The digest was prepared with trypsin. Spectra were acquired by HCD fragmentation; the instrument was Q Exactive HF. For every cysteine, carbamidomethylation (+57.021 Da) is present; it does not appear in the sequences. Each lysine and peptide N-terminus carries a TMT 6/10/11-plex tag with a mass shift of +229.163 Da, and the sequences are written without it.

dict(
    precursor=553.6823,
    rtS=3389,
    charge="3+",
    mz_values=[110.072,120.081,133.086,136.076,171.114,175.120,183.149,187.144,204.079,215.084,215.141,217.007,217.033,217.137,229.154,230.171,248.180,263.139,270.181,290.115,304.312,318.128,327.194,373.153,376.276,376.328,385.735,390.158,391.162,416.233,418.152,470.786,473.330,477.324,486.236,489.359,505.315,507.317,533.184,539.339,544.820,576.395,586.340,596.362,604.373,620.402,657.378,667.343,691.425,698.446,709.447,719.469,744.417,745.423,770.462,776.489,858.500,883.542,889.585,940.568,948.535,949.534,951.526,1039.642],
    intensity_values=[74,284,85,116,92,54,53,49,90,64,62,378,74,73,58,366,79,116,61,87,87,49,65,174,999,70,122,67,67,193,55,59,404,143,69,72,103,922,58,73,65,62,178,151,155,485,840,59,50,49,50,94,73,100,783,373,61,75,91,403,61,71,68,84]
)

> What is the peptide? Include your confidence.
ADGLAIIGVLMK - 0.99

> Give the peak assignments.
376.276  y1
507.317  y2
657.378  b5
770.462  b6
620.402  y3
940.568  b8
776.489  y5
230.171  tag ion
416.233  b2
586.340  b4
719.469  y4
171.114  internal GL
1039.642  b9
883.542  b7
270.181  internal IGV